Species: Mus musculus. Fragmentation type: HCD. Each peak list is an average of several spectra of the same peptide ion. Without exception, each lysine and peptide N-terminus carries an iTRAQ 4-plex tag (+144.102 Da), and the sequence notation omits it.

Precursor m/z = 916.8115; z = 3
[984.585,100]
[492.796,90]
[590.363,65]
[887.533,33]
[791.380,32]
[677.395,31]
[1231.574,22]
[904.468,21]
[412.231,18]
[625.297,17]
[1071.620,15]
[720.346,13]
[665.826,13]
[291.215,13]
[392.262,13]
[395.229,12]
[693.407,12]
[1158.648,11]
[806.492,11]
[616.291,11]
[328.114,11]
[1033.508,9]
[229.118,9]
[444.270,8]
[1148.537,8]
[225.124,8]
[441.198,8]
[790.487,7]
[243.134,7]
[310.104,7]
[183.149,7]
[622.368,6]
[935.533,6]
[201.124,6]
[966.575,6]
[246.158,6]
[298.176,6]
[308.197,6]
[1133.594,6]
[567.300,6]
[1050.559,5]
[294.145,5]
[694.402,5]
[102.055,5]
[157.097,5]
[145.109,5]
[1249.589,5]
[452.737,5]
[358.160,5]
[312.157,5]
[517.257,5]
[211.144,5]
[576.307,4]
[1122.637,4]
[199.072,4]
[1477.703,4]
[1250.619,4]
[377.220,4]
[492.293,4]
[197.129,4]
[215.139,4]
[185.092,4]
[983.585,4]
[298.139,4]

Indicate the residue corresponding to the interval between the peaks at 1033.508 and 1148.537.
The difference is 115.029, which corresponds to aspartate (D), residue mass 115.027.

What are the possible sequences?
TPS[+79.9663]PLALEDTVELSSPPLSPTTK - very high

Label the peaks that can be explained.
{"y1 +K": 291.22, "y2 +T": 392.26, "y4 +PT": 590.36, "y5 +S": 677.40, "y6 +L": 790.49, "y7 +P": 887.53, "y7++": 444.27, "y8 +P": 984.59, "y8++": 492.80, "y9 +S": 1071.62, "y10 +S": 1158.65, "b1 +T": 246.16, "b5": 720.35, "b6 +A": 791.38, "b7 +L": 904.47, "b8 +E": 1033.51, "b9 +D": 1148.54, "b10 +T": 1249.59, "b12 +VE": 1477.70, "y8-H2O": 966.58, "b3-H3PO4": 412.23, "b5-H3PO4": 622.37, "b6-H3PO4": 693.41, "b7-H3PO4": 806.49, "b8-H3PO4": 935.53, "b9-H3PO4": 1050.56, "b10-H2O": 1231.57, "int(SP-CO)": 157.10, "int(PL-CO)": 183.15, "int(SP)": 185.09, "int(TV)": 201.12, "int(PL)": 211.14, "int(LE-CO)": 215.14, "int(LE-H2O)": 225.12, "int(VE)": 229.12, "int(LE)": 243.13, "int(PLS)": 298.18, "int(PPL)": 308.20, "int(LED)": 358.16, "int(SPPL)": 395.23, "imm. E": 102.06, "intact tag": 145.11, "b6-H3PO4 isotope": 694.40}